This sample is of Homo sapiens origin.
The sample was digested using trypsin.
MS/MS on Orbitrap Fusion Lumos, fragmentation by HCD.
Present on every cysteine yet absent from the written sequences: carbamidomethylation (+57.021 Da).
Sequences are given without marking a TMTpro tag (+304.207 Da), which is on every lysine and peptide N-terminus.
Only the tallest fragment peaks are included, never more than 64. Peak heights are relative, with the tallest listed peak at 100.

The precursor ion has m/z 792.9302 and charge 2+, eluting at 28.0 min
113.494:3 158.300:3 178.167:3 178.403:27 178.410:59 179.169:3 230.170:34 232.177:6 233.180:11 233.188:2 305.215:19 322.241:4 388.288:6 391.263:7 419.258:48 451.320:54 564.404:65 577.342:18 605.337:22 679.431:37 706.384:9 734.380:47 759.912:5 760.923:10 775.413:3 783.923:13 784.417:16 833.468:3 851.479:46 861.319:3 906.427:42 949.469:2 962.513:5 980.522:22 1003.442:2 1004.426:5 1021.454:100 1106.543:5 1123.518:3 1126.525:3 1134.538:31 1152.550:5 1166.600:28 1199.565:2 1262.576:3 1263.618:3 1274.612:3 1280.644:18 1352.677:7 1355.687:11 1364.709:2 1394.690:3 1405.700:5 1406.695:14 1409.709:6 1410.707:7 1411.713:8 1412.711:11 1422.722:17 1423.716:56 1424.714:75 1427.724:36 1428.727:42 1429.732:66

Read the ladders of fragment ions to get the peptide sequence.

The precursor at m/z 792.9302 with charge 2+ has a neutral mass of 1583.846 Da.

Beginning at water plus a proton (19.018), read the y ions from the C-terminus:
y1 451.320: +432.302 = K(+304.21)
y2 564.404: +113.084 = L/I
y3 679.431: +115.027 = D
y5 851.479: +172.048 = possibly D + G (order not shown)
y6 980.522: +129.043 = E
y7 1166.600: +186.078 = W
MH+ - last y ion: 418.25 = N with the terminal +304.21

b-ion ladder, read starting at the N-terminus, from a single proton (1.007):
b1 419.258: +418.251 = N with the terminal +304.21
b2 605.337: +186.079 = W
b3 734.380: +129.043 = E
b5 906.427: +172.047 = possibly D + G (order not shown)
b6 1021.454: +115.027 = D
b7 1134.538: +113.084 = L/I
Last b ion to whole peptide (MH+, less water): 432.30 = K(+304.21)

These singly charged ions give only part of the sequence: NWE{172.047}DLK. L stands for leucine or isoleucine, which have the same mass.

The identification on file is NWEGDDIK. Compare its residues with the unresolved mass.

172.047 = GD (calculated 172.048)
Calculated mass 1583.844 Da; observed 1583.846 Da.

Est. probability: 0.99
Matched peaks: 451.320 is y1+; 564.404 is y2+; 679.431 is y3+; 851.479 is y5+; 980.522 is y6+; 1166.600 is y7+; 419.258 is b1+; 605.337 is b2+; 734.380 is b3+; 906.427 is b5+; 1021.454 is b6+; 1134.538 is b7+; 833.468 is y5-H2O+; 962.513 is y6-H2O+; 1003.442 is b6-H2O+; 1004.426 is b6-NH3+; 391.263 is a1+; 577.342 is a2+; 706.384 is a3+; 1106.543 is a7+; 783.923 is p-H2O++; 784.417 is p-NH3++; 305.215 is intact tag